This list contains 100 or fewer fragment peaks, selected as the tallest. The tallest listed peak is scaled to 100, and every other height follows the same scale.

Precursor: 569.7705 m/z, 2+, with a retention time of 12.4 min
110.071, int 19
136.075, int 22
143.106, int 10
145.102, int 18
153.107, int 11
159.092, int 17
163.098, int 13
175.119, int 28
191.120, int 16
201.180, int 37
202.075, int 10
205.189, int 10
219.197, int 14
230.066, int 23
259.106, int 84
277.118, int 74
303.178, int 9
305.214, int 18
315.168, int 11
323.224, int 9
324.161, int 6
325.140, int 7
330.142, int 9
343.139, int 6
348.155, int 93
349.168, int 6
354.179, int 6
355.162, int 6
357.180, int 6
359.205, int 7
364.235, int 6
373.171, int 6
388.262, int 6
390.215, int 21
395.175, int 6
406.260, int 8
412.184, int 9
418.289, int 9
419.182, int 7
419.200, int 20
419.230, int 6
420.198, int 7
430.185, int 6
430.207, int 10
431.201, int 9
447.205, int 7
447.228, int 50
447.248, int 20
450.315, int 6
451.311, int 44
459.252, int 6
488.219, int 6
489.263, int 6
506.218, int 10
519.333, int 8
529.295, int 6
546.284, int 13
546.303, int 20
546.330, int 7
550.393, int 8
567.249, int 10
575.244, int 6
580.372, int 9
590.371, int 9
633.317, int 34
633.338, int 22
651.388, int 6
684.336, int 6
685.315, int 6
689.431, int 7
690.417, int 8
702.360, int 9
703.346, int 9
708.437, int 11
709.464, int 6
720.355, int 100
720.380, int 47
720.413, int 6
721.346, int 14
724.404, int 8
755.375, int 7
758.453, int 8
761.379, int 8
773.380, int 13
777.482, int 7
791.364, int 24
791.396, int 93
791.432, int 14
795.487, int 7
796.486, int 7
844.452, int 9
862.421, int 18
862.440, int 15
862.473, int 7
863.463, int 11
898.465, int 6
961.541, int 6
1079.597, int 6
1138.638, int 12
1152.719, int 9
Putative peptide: (ac)-SFAASSVGSGAR, probability 99%
Modifications: acetylation on the N-terminus
Elemental formula: C47H75N15O18
Calculated mass: 1137.5415 Da
Intensity explained: 46%
Bonds covered: 9 of 11
Order not fixed by the main ion series: S1-F2, G10-A11
Fragment matches:
* 175.119 = y1
* 259.106 = b2-H2O
* 277.118 = b2
* 303.178 = y3
* 330.142 = b3-H2O
* 348.155 = b3
* 373.171 = y4-NH3
* 390.215 = y4
* 419.200 = b4
* 420.198 = b4 M+1
* 430.207 = y5-NH3
* 447.228 = y5
* 488.219 = b5-H2O
* 506.218 = b5
* 546.303 = y6
* 575.244 = b6-H2O
* 633.338 = y7
* 702.360 = y8-H2O
* 703.346 = y8-NH3
* 720.355 = y8
* 773.380 = y9-H2O
* 791.396 = y9
* 844.452 = y10-H2O
* 862.440 = y10

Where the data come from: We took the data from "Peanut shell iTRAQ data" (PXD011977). The biological source of the sample is Arachis hypogaea. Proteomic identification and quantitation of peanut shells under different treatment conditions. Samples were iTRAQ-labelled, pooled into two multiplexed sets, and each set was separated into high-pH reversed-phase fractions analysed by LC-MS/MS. Sample conditions: run type: fraction series; material: shell; extract: high-pH reversed-phase peptide fraction; itraq channels: mixed treatment conditions. Proteolytic enzyme: trypsin. Instrument = TripleTOF 5600.